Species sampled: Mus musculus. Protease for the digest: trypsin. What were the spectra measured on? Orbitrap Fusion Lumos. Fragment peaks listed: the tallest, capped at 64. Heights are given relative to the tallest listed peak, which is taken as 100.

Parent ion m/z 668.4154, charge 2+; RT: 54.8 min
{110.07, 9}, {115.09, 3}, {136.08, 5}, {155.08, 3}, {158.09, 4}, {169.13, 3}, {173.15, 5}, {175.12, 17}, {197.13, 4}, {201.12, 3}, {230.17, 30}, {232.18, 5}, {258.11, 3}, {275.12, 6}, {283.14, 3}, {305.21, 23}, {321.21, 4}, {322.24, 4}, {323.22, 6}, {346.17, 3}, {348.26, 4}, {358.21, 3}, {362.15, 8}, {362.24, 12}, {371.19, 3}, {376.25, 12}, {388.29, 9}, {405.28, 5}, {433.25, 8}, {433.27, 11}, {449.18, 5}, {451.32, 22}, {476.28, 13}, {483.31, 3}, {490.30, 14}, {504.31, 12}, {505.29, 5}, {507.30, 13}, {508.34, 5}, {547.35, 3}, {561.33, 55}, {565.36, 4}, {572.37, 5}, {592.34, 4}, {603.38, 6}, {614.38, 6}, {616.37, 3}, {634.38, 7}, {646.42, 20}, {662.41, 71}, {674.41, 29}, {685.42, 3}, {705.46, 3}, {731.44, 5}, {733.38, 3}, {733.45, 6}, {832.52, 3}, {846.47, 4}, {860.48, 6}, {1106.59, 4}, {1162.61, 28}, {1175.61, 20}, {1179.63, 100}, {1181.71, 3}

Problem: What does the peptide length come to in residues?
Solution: Its length is 9 residues.

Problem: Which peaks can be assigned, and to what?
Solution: 451.32 y1 | 508.34 y2 | 565.36 y3 | 662.41 y4 | 832.52 y6 | 362.24 b1 | 433.27 b2 | 504.31 b3 | 561.33 b4 | 674.41 b5 | 547.35 y3-H2O | 405.28 a2 | 646.42 a5 | 305.21 cleaved tag

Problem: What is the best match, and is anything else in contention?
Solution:
#1 (tmtpro)-GAAGIPGGK(tmtpro)	firm, 99%

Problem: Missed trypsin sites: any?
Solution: Missed sites: 0.

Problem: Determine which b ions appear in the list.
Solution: b1, b2, b3, b4 and b5.

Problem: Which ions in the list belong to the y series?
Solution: y1, y2, y3, y4 and y6.

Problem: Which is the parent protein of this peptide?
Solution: Collagen alpha-2(I) chain (Col1a2, Q01149), residues 652 to 660.